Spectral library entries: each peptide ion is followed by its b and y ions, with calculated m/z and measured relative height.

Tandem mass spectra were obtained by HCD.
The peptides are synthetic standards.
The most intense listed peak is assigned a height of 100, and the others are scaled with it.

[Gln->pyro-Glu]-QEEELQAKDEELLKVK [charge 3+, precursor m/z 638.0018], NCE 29
147.113	14	y1
241.082	76	b2
246.181	18	y2
300.726	10	y5(2+)
365.247	3	y6(2+)
370.124	50	b3
374.276	20	y3
429.768	6	y7(2+)
487.282	7	y8(2+)
487.360	31	y4
499.167	63	b4
551.329	25	y9(2+)
586.848	87	y10(2+)
600.444	30	y5
612.251	18	b5
650.877	61	y11(2+)
707.419	100	y12(2+)
729.487	20	y6
740.310	4	b6
771.940	55	y13(2+)
811.347	6	b7
836.462	29	y14(2+)
858.529	8	y7
883.446	3	b15(2+)
973.556	21	y8
1054.469	9	b9
1101.651	4	y9
1172.688	7	y10
1183.511	7	b10
1312.554	11	b11

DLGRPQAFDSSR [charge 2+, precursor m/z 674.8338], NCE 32
175.119	13	y1
229.118	6	b2
262.151	3	y2
286.140	2	b3
349.183	52	y3
442.241	18	b4
454.217	8	y8(2+)
464.210	2	y4
532.268	1	y9(2+)
560.778	4	y10(2+)
611.278	2	y5
617.320	100	y11(2+)
667.352	3	b6
682.315	5	y6
738.389	3	b7
810.374	3	y7
885.458	11	b8
907.427	43	y8
1000.485	42	b9
1087.517	3	b10
1174.549	4	b11

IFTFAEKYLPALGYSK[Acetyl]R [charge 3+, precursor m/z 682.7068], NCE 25
175.119	1	y1
261.160	22	b2
298.164	3	y4(2+)
345.224	4	y2
362.207	7	b3
383.216	11	y6(2+)
432.257	15	y3
467.261	73	y8(2+)
500.761	1	b8(2+)
523.803	4	y9(2+)
557.303	2	b9(2+)
580.313	2	b5
595.320	25	y4
605.335	2	y10(2+)
605.829	7	b10(2+)
641.348	12	b11(2+)
652.341	100	y5
669.382	3	y11(2+)
697.890	3	b12(2+)
709.356	4	b6
726.400	1	b13(2+)
733.904	5	y12(2+)
765.425	25	y6
769.422	11	y13(2+)
836.462	15	y7
837.451	10	b7
842.956	14	y14(2+)
893.480	59	y15(2+)
933.515	46	y8
967.015	9	y16(2+)
1000.514	20	b8
1046.599	4	y9
1113.598	40	b9
1209.663	2	y10
1210.651	3	b10
1281.688	18	b11

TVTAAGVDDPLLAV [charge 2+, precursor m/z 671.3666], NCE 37
118.086	51	y1
189.123	100	y2
201.123	93	b2
302.171	20	b3
373.208	17	b4
444.245	15	b5
600.335	14	b7
830.389	51	b9

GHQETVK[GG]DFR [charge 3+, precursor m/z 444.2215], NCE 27
175.119	22	y1
195.088	35	b2
277.122	4	b5(2+)
322.187	100	y2
323.146	14	b3
340.180	21	y4(2+)
437.214	71	y3
447.725	5	b7(2+)
452.189	19	b4
553.237	49	b5
652.305	24	b6
679.352	81	y4
778.421	7	y5

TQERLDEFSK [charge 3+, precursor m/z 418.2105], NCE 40
147.113	75	y1
230.114	12	b2
234.145	75	y2
381.213	18	y3
436.709	1	b7(2+)
510.256	18	y4
512.259	3	y8(2+)
515.257	14	b4
625.283	100	y5
738.367	2	y6
743.368	30	b6
872.411	9	b7
1023.511	2	y8

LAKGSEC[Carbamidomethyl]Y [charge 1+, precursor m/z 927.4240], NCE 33
182.081	2	y1
185.128	4	b2
313.223	8	b3
342.112	31	y2
370.245	26	b4
457.277	22	b5
586.320	35	b6
615.208	6	y5
743.303	100	y6
746.350	19	b7
814.340	26	y7

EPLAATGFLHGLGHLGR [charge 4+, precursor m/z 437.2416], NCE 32
175.119	5	y1
227.103	1	b2
232.140	15	y2
241.645	7	y4(2+)
270.156	7	y5(2+)
282.828	7	y8(3+)
320.523	7	y9(3+)
326.698	2	y6(2+)
345.224	24	y3
355.209	18	y7(2+)
369.545	9	y10(3+)
388.553	16	y11(3+)
422.235	30	y12(3+)
423.738	100	y8(2+)
445.914	4	y13(3+)
480.280	30	y9(2+)
482.283	9	y4
539.305	31	y5
553.815	20	y10(2+)
582.325	77	y11(2+)
632.838	69	b13(2+)
652.389	14	y6
668.368	32	y13(2+)
703.886	17	y14(2+)
709.410	80	y7
846.469	35	y8
959.553	6	y9
1163.643	1	y11

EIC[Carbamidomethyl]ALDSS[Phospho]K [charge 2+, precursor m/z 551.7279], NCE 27
147.113	21	y1
243.134	29	b2
401.143	20	y3
403.165	11	b3
430.665	76	y7(2+)
474.202	6	b4
487.207	7	y8(2+)
516.170	46	y4
629.254	83	y5
700.291	100	y6
860.322	80	y7
956.343	6	b8

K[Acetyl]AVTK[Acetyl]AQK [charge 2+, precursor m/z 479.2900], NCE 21
147.113	67	y1
242.150	68	b2
275.171	22	y2
341.218	6	b3
346.208	18	y3
406.237	8	b7(2+)
612.372	22	b5
617.362	14	y5
683.409	34	b6
716.430	100	y6
811.467	77	b7

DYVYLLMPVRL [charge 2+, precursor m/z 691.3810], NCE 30
132.102	6	y1
279.098	100	b2
288.203	7	y2
378.166	73	b3
484.324	80	y4
541.229	23	b4
615.365	92	y5
654.313	18	b5
728.449	99	y6
767.397	6	b6
841.533	62	y7
1004.596	89	y8
1103.665	12	y9

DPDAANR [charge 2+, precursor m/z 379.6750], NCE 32
175.119	67	y1
213.087	29	b2
289.162	18	y2
322.162	33	y6(2+)
328.114	19	b3
360.199	36	y3
431.236	74	y4
546.263	100	y5

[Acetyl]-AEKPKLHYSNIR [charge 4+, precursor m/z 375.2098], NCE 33
175.119	77	y1
288.203	36	y2
337.187	3	b8(3+)
376.549	5	y9(3+)
395.204	66	y6(2+)
402.246	36	y3
419.247	6	y10(3+)
423.745	15	b7(2+)
451.746	22	y7(2+)
489.278	100	y4
515.793	33	y8(2+)
564.320	85	y9(2+)
628.367	3	y10(2+)
652.341	98	y5
789.400	64	y6
902.484	50	y7
1030.579	7	y8